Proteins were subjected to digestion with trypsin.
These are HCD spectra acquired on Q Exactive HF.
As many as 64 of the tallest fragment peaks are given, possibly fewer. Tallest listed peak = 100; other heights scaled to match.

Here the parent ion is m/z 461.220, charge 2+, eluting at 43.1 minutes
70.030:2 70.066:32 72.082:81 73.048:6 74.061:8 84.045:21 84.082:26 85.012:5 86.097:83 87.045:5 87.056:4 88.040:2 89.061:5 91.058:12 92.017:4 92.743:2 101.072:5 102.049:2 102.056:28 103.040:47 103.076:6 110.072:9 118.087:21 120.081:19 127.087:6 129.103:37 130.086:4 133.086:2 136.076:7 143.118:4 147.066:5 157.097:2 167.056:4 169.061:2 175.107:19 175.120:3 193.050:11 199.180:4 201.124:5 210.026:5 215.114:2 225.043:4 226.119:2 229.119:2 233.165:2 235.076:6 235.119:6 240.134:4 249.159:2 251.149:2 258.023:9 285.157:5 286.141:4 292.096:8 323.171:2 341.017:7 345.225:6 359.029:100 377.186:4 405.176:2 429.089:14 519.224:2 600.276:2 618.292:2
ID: SM[+15.9949]GLNVEGV - almost certain
Elemental formula: C37H64N10O15S | Monoisotopic mass: 920.4273 Da | Share of listed intensity explained: 39% | Bond coverage: 7 of 8 | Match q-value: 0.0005 | Precursor neutral mass: 920.425 Da | Residues the ladder does not order: S1-M2
Marked peaks: 72.08 V immonium, 84.05 E-18 immonium, 86.10 L/I immonium, 87.06 N immonium, 102.06 E immonium, 118.09 y1, 157.10 y2-18, 175.11 y2, 235.08 b2, 285.16 internal-GLN, 286.14 y3-18, 292.10 b3, 377.19 a4, 405.18 b4, 519.22 b5, 600.28 b6-18, 618.29 b6